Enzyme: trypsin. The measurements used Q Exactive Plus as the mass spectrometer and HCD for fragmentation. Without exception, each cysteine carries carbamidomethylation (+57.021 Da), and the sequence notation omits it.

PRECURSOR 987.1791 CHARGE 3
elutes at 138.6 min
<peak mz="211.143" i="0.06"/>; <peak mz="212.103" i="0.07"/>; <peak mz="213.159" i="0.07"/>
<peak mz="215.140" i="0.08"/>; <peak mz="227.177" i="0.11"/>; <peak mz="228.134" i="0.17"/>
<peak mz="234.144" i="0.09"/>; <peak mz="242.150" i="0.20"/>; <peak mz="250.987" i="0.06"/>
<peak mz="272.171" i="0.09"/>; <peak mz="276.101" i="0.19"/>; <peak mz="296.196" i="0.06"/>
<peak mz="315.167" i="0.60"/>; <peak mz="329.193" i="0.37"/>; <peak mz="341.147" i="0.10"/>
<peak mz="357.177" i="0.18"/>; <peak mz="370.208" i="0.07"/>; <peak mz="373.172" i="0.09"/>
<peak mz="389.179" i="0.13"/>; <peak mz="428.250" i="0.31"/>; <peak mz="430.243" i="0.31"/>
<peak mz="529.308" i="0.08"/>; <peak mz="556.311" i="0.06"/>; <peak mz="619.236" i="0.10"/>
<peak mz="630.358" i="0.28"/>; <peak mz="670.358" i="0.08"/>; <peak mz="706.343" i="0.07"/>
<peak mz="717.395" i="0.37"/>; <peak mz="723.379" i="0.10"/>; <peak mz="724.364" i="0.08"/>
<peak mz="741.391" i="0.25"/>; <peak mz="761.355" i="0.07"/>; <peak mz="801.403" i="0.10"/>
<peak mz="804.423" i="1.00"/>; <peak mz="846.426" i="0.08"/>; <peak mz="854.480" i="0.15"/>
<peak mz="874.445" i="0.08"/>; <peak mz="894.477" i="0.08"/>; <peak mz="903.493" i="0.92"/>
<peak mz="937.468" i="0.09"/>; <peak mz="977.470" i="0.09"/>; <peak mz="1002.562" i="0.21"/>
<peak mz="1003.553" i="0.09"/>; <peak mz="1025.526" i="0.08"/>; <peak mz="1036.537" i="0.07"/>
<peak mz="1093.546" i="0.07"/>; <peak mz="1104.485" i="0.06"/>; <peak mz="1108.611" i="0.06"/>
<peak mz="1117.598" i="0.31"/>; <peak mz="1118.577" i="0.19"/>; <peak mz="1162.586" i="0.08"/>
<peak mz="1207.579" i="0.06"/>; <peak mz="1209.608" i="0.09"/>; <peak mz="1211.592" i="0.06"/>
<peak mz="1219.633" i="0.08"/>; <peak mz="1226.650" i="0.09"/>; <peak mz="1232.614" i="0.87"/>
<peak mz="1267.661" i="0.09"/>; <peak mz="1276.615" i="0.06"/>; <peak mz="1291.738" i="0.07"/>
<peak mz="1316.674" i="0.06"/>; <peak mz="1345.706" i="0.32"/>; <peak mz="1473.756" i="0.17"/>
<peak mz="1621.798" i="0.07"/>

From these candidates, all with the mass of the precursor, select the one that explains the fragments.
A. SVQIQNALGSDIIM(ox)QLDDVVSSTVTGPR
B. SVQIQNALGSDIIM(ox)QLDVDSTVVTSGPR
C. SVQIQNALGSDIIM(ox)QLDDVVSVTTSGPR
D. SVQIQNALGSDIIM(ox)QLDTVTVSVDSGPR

Answer: A
Match counts for b and y ions: 20 for A, 14 for B, 17 for C and 13 for D.

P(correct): 99%
Annotated peaks: int II at 227.18, int VQ at 228.13, int QI at 242.15, y2 at 272.17, int M(ox)Q at 276.10, b3 at 315.17, y3 at 329.19, int QLD at 357.18, int QIQ at 370.21, int LGSD at 373.17, b4 at 428.25, y4 at 430.24, y5 at 529.31, b5 at 556.31, y6 at 630.36, b6 at 670.36, y7 at 717.40, b7-18 at 723.38, b7-17 at 724.36, b7 at 741.39, y8 at 804.42, b8 at 854.48, b9-17 at 894.48, y9 at 903.49, y10 at 1002.56, y11 at 1117.60, b12-17 at 1209.61, b12 at 1226.65, y12 at 1232.61, y13 at 1345.71, y14 at 1473.76